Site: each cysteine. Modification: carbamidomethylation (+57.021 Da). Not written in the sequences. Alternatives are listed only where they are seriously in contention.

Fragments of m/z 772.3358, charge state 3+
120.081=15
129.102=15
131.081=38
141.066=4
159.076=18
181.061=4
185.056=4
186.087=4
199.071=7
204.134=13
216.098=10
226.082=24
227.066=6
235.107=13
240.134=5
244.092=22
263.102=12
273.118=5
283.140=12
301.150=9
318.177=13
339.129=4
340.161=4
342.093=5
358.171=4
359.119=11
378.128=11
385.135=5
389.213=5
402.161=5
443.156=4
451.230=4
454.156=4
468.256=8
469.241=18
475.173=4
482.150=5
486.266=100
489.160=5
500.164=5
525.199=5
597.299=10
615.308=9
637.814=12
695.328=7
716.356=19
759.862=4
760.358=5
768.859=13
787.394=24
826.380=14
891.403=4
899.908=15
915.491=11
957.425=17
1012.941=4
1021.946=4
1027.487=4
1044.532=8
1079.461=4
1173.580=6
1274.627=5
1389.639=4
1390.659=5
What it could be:
- SANEDFDFDTEEKATEPANGK - high, 99%
PTMs: none
Molecular formula: C97H143N25O41
Error: -0.8 ppm
Matched intensity: 87%
Backbone bonds with an ion: 18 of 20
Source protein: Putative ankyrin repeat domain-containing protein 26-like protein (ANKRD26P1, Q6NSI1)
Protein's organism: Homo sapiens
Order not shown by the fragments: S1-A2, G20-K21
Assigned peaks:
y2 204.134
y3 318.177
y4 389.213
y5 486.266
y6 615.308
y7 716.356
y8 787.394
y9 915.491
y10 1044.532
y11 1173.580
y12 1274.627
y12++ 637.814
y13 1389.639
y13++ 695.328
y14++ 768.859
y15++ 826.380
y16++ 899.908
y17++ 957.425
y18++ 1021.946
b2 159.076
b3 273.118
b4 402.161
y1-H2O 129.102
y3-NH3 301.150
y5-NH3 469.241
y6-H2O 597.299
y14-H2O++ 759.862
y16-NH3++ 891.403
y18-H2O++ 1012.941
b2-H2O 141.066
b4-NH3 385.135
b5-NH3 500.164
a2 131.081
AN internal 186.087
NE-CO internal 216.098
NE-H2O internal 226.082
DF-CO internal 235.107
NE internal 244.092
DF internal 263.102
PAN internal 283.140
PANG internal 340.161
NED internal 359.119
DFD internal 378.128
DFDF internal 525.199
imm. F 120.081
y14-H2O++ iso1 760.358

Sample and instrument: The biological material was derived from Homo sapiens. Fragmented by HCD.